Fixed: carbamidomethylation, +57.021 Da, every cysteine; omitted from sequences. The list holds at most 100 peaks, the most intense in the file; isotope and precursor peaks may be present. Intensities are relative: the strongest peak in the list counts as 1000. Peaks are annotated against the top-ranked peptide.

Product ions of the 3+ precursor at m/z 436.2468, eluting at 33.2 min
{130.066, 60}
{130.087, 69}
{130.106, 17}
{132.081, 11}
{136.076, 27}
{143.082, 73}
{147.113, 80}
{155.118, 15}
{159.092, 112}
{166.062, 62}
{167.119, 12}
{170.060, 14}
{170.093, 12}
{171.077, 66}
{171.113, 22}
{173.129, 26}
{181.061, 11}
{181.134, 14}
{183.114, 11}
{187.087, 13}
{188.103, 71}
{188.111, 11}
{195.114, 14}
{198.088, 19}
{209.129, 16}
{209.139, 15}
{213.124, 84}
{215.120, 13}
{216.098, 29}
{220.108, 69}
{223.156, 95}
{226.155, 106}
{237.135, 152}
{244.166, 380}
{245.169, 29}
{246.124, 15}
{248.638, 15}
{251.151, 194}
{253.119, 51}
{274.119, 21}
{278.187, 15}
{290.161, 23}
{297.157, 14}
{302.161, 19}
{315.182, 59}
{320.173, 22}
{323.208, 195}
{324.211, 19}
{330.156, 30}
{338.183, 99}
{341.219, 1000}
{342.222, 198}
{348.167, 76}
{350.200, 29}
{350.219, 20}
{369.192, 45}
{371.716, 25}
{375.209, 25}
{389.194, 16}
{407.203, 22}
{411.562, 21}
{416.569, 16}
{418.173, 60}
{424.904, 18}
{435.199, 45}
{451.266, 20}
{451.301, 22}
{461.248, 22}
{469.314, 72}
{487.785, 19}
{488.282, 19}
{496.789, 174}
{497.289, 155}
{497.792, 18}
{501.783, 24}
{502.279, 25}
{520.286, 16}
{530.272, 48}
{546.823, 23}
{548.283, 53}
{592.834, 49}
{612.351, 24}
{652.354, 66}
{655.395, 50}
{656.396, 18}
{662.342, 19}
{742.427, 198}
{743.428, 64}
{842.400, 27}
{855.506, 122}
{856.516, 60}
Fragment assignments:
147.11: y_1 +K
244.17: y_2 +P
341.22: y_3 +P
171.11: y_3++
469.31: y_4 +K
655.40: y_5 +W
742.43: y_6 +S
371.72: y_6++
855.51: y_7 +L
496.79: y_8++ +H
216.10: b_2 +NT
130.09: y_1-NH3
226.16: y_2-H2O
323.21: y_3-H2O
451.30: y_4-H2O
487.79: y_8-H2O++
198.09: b_2-H2O
297.16: b_3-H2O
548.28: b_5-NH3
188.10: a_2
167.12: int. PP-CO
195.11: int. PP
209.14: int. VH-CO
223.16: int. HL-CO
237.14: int. VH
246.12: int. SW-CO
251.15: int. HL
274.12: int. SW
315.18: int. WK
320.17: int. TVH-H2O
338.18: int. TVH
350.22: int. VHL
451.27: int. TVHL
159.09: imm W
245.17: y_2 iso1
324.21: y_3-H2O iso1
342.22: y_3 iso1
488.28: y_8-H2O++ iso1
497.29: y_8++ iso1
497.79: y_8++ iso2
656.40: y_5 iso1
743.43: y_6 iso1
856.52: y_7 iso1
Assignment: NTVHLSWKPPK
Reliability: 99%
Alternative assignments: none in contention
Modified residues: none | Intensity explained: 74% | Backbone bonds with an ion: 9 of 10 | Source protein: Titin (Ttn, A2ASS6) | Species: Mus musculus | Neutral mass: 1305.719 Da | Stretches of unproven order: N1-T2

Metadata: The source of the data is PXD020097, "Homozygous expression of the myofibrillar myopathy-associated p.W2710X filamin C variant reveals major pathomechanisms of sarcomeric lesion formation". The sample derives from Mus musculus. Experimental condition: material: soleus muscle fiber sarcoplasm, laser-microdissected; extract: tryptic digest. Enzyme: trypsin. Instrument for these spectra: Q Exactive.